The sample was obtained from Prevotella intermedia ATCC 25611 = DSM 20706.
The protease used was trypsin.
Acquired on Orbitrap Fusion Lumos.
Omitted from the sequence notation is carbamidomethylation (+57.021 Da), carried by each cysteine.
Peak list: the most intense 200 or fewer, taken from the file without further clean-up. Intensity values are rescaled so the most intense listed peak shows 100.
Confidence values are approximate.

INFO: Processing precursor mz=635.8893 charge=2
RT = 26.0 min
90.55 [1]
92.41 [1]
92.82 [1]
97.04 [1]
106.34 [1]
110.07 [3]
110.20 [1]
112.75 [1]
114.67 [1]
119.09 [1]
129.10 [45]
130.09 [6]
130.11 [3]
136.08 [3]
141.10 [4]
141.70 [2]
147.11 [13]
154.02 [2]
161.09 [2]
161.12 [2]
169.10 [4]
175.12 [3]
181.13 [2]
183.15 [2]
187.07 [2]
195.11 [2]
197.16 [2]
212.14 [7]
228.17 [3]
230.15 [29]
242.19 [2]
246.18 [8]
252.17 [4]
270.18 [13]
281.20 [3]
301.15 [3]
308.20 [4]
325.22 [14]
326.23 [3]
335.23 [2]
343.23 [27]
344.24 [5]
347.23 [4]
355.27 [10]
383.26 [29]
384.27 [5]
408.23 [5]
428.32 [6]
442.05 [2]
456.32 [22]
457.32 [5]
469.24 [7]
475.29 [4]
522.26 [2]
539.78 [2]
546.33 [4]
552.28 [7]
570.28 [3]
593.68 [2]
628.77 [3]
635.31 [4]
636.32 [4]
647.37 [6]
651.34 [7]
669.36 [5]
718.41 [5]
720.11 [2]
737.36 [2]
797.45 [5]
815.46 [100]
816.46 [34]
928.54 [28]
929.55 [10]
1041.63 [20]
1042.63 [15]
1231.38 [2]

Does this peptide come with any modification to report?
The answer is no.

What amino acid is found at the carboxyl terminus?
Lysine, i.e. K.

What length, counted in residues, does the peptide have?
Peptide length = 12 residues.

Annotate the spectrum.
- y1-H2O, 129.10
- y1-NH3, 130.09
- y1-H2O iso1, 130.11
- int. PA-CO, 141.10
- y1, 147.11
- int. PA, 169.10
- b2-H2O, 212.14
- y2-H2O, 228.17
- b2, 230.15
- int. KL, 242.19
- y2, 246.18
- int. TAQ, 301.15
- b3-H2O, 325.22
- b3-H2O iso1, 326.23
- b3, 343.23
- b3 iso1, 344.24
- y3, 347.23
- int. KLL, 355.27
- y8++, 408.23
- a4, 428.32
- b4, 456.32
- b4 iso1, 457.32
- int. PATAQ, 469.24
- y4, 475.29
- y5, 546.33
- int. PATAQT, 570.28
- y6, 647.37
- y7, 718.41
- y8-H2O, 797.45
- y8, 815.46
- y8 iso1, 816.46
- y9, 928.54
- y9 iso1, 929.55
- y10, 1041.63
- y10 iso1, 1042.63

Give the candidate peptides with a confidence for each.
TKLLPATAQTVK (high)

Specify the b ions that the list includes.
b2, b3 and b4.

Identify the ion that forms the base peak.
The peak at m/z 815.46 comes from y8, that is, the last 8 residues (PATAQTVK), charge 1+.

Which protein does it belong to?
Alpha-2-macroglobulin (CLI71_08720, A0A2A6EEH8), residues 330 to 341; number of other genes with the same peptide: 12.

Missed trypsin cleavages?
1, on the C-terminal side of K2.